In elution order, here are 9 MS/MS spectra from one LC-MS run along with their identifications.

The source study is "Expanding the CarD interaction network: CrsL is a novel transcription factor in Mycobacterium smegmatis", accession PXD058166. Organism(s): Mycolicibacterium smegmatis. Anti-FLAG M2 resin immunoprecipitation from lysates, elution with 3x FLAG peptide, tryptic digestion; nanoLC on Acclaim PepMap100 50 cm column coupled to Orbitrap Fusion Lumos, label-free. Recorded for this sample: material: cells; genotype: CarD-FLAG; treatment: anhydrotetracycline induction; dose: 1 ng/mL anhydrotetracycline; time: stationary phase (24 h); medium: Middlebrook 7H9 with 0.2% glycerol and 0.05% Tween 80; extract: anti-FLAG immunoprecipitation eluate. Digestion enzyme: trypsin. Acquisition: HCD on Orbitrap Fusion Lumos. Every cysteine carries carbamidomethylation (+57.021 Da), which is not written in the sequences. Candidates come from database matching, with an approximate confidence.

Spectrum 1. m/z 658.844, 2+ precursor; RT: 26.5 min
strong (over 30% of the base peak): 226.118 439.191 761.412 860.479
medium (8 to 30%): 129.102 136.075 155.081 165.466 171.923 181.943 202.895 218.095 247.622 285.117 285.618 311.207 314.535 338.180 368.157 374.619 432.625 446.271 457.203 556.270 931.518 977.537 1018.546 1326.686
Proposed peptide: SGGPSAVTVDAVTR
Match confidence: fairly high, 90%
Alternative assignments: none close
Modifications: none | Elemental formula: C54H93N17O21 | Calculated monoisotopic mass: 1315.6732 Da | Source protein: Transcriptional regulator, TetR family protein (MSMEG_1430, A0QSC4)
Assignments:
* 155.081 = internal GP
* 368.157 = b5-H2O
* 439.191 = b6-H2O
* 446.271 = y4
* 457.203 = b6
* 556.270 = b7
* 761.412 = y7
* 860.479 = y8
* 931.518 = y9
* 1018.546 = y10

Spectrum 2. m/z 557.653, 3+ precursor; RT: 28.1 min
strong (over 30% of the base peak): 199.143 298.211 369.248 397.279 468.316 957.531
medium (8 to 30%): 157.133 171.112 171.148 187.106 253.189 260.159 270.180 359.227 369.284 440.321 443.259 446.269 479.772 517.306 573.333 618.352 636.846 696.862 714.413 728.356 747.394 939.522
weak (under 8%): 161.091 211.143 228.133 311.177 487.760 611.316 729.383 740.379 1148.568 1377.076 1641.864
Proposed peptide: GTLSQKVPLETAATVR
Match confidence: fairly high, 90%
Alternative assignments: none close
Modifications: none | Elemental formula: C72H127N21O24 | Calculated monoisotopic mass: 1669.9363 Da | Source protein: ATPases involved in chromosome partitioning (MSMEI_0949, I7G4I1)
Assignments:
* 446.269 = y4
* 517.306 = y5
* 618.352 = y6
* 714.413 = b7
* 729.383 = y7-H2O
* 747.394 = y7
* 939.522 = y9-H2O
* 957.531 = y9

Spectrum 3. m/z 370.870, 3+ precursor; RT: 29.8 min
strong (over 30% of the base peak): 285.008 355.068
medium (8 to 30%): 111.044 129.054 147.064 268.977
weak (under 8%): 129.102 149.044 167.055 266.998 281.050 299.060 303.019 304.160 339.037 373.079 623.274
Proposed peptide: VFIKFGDER
Match confidence: fairly high, 90%
Alternative assignments: none close
Modifications: none | Elemental formula: C52H79N13O14 | Calculated monoisotopic mass: 1109.5869 Da | Source protein: Fatty-acid-CoA ligase FadD6 (fadD6, I7GER0)
Assignments:
* 304.160 = y2
* 623.274 = y5

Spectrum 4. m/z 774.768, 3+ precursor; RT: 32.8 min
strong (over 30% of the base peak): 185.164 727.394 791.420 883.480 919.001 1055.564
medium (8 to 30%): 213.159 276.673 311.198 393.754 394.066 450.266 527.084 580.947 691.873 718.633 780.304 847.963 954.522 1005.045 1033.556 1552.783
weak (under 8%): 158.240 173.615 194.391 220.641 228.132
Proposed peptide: VITTAAALQAGARPQTQLTSAPR
Match confidence: fairly high, 90%
Alternative assignments: none close
Modifications: none | Elemental formula: C99H172N32O32 | Calculated monoisotopic mass: 2321.2815 Da | Source protein: Peptidoglycan D,D-transpeptidase PbpA (pbpA, A0QNG3)
Assignments:
* 185.164 = a2
* 213.159 = b2
* 691.873 = y13++
* 727.394 = y14++
* 791.420 = y15++
* 847.963 = y16++
* 883.480 = y17++
* 919.001 = y18++
* 954.522 = y19++
* 1005.045 = y20++
* 1055.564 = y21++

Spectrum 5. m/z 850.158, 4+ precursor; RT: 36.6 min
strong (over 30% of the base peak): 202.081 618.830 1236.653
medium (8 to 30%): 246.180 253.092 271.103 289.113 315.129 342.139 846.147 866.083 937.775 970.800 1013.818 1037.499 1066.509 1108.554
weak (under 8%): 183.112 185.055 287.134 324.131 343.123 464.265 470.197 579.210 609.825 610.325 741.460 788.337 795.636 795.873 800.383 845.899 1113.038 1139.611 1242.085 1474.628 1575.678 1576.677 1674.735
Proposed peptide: SNSAQVTDIEQNKTDFMHDPPDADRLPEVK
Match confidence: fairly high, 90%
Alternative assignments: none close
Modifications: none | Elemental formula: C143H225N41O53S | Calculated monoisotopic mass: 3396.5892 Da | Source protein: Extracellular solute-binding protein, family protein 5, putative (MSMEG_0643, A0QQ65)
Assignments:
* 185.055 = b2-NH3
* 202.081 = b2
* 246.180 = y2
* 253.092 = internal HD
* 271.103 = b3-H2O
* 287.134 = internal SAQ
* 289.113 = b3
* 342.139 = b4-H2O
* 343.123 = b4-NH3
* 464.265 = y8++
* 470.197 = b5-H2O
* 609.825 = y11-H2O++
* 610.325 = y11-H2O++ isotope
* 618.830 = y11++
* 741.460 = y6
* 845.899 = p-NH3++++
* 846.147 = p-NH3++++ isotope
* 937.775 = y24+++
* 970.800 = y25+++
* 1113.038 = y19++
* 1139.611 = y10
* 1236.653 = y11

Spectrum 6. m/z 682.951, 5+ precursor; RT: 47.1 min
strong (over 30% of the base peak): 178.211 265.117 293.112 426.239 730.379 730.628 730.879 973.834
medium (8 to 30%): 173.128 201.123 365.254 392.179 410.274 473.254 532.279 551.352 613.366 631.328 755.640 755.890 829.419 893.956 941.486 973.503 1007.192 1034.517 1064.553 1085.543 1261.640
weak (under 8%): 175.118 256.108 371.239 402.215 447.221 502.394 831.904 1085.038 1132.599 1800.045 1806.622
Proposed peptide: YEVTPDLDLTHGVAITSSIHPTPDTHIEPVR
Match confidence: fairly high, 90%
Alternative assignments: none close
Modifications: none | Elemental formula: C151H236N40O50 | Calculated monoisotopic mass: 3409.7154 Da | Source protein: Cholesterol oxidase (MSMEG_1604, A0QSU5)
Assignments:
* 175.118 = y1
* 265.117 = a2
* 293.112 = b2
* 371.239 = y3
* 392.179 = b3
* 426.239 = y7++
* 532.279 = y9++
* 613.366 = y5
* 631.328 = y11++
* 893.956 = y16++
* 941.486 = y17-H2O++
* 973.503 = y27+++
* 973.834 = y27+++ isotope
* 1007.192 = y28+++
* 1132.599 = y21++
* 1261.640 = y11

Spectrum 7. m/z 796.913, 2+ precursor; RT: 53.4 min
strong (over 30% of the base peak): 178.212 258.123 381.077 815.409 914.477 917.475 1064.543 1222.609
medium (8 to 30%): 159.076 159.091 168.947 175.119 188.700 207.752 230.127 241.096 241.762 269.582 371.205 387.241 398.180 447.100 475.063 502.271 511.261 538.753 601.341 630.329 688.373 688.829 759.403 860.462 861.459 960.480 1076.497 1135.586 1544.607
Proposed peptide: WALSAFGTASAANLGR
Match confidence: high, 99%
Alternative assignments: none close
Modifications: none | Elemental formula: C71H109N21O21 | Calculated monoisotopic mass: 1591.8107 Da
Assignments:
* 159.076 = internal SA
* 159.091 = immonium W
* 175.119 = y1
* 230.127 = a2
* 258.123 = b2
* 371.205 = b3
* 511.261 = b5-H2O
* 601.341 = y6
* 688.373 = y7
* 759.403 = y8
* 860.462 = y9
* 917.475 = y10
* 1064.543 = y11
* 1135.586 = y12
* 1222.609 = y13

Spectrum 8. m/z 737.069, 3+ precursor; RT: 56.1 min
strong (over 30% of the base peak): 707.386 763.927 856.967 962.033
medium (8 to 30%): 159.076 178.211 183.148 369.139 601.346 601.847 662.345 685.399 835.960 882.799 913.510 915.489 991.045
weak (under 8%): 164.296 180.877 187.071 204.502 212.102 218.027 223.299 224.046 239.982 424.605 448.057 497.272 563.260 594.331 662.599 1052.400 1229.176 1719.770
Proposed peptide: TGAGPIWIPDESIVVIRTER
Match confidence: fairly high, 90%
Alternative assignments: none close
Modifications: none | Elemental formula: C99H161N27O30 | Calculated monoisotopic mass: 2208.1903 Da | Source protein: Export or membrane protein (MSMEI_2971, I7FD68)
Assignments:
* 159.076 = b2
* 212.102 = b3-H2O
* 497.272 = b6
* 601.346 = y10++
* 707.386 = y12++
* 763.927 = y13++
* 856.967 = y14++
* 913.510 = y15++
* 962.033 = y16++

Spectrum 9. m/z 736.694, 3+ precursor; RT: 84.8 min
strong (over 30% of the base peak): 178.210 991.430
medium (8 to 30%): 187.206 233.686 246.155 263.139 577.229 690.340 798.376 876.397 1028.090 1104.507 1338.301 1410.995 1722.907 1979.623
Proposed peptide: DAIQEYLSALIDADDETVAR
Match confidence: fairly high, 90%
Alternative assignments: none close
Modifications: none | Elemental formula: C94H150N24O37 | Calculated monoisotopic mass: 2207.0594 Da
Assignments:
* 246.155 = y2
* 690.340 = y6
* 876.397 = y8
* 991.430 = y9
* 1104.507 = y10